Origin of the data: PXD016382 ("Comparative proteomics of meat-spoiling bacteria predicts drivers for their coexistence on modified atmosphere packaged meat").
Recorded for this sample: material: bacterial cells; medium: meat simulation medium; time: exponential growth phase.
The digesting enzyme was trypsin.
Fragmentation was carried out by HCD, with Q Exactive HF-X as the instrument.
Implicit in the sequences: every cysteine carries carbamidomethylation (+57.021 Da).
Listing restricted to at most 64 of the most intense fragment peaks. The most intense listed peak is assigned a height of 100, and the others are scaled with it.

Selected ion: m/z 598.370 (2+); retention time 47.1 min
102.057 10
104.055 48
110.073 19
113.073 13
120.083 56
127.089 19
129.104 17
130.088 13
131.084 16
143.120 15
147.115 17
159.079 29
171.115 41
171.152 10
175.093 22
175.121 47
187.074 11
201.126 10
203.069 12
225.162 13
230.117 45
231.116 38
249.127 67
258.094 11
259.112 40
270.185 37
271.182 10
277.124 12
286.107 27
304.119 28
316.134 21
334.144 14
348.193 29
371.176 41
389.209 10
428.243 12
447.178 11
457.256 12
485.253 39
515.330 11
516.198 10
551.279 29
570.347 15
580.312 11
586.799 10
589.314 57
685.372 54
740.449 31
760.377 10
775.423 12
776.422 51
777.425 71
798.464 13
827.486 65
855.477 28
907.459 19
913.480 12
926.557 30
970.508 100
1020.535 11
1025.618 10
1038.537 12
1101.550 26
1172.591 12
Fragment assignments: [(175.121, "y1 +R"), (457.256, "y4 +ANP"), (570.347, "y5 +I"), (740.449, "y7 +GL"), (827.486, "y8 +S"), (926.557, "y9 +V"), (1025.618, "y10 +V"), (171.115, "b2 +VA"), (270.185, "b3 +V"), (143.120, "a2")]
Hits:
- VAVVSGLIANPR, probability 99%
Mods: none
Explained intensity: 18%
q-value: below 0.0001
Residues the ladder does not order: V1-A2, G6-L7, A9-P11